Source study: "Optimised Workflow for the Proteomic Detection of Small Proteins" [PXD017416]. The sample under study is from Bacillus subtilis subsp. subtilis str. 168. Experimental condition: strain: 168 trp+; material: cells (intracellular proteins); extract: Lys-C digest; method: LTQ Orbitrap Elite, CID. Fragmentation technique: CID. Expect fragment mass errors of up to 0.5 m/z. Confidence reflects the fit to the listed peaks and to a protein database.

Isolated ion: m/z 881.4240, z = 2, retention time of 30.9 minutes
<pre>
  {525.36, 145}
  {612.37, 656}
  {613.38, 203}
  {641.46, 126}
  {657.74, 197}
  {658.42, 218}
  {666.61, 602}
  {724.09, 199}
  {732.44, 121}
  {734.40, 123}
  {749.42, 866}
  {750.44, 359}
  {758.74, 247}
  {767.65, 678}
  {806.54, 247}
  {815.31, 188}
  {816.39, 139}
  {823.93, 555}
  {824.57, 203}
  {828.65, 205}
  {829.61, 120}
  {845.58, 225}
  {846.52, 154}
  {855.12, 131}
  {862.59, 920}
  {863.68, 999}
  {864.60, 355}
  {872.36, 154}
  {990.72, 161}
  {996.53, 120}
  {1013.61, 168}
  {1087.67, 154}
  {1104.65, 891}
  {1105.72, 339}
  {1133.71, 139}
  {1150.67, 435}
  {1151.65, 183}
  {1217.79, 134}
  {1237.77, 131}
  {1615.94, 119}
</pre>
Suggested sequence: DLSDNINQLHSSQYK - 99%
Mods: none | Bond coverage: 12 of 14 | From protein: Uncharacterized oxidoreductase CzcO (czcO, O07085) | Species: Bacillus subtilis
Interpreted peaks: 525.36 y4, 612.37 y5, 613.38 y5 iso1, 641.46 b6-17, 658.42 b6, 666.61 y11(2+), 724.09 y12(2+), 732.44 y6-17, 749.42 y6, 750.44 y6 iso1, 767.65 y13(2+), 823.93 y14(2+), 845.58 y7-17, 846.52 y7-17 iso1, 862.59 y7, 872.36 precursor-18(2+), 990.72 y8, 996.53 b9-17, 1013.61 b9, 1087.67 y9-17, 1104.65 y9, 1105.72 y9 iso1, 1133.71 b10-17, 1150.67 b10, 1151.65 b10 iso1, 1217.79 y10, 1237.77 b11, 1615.94 b14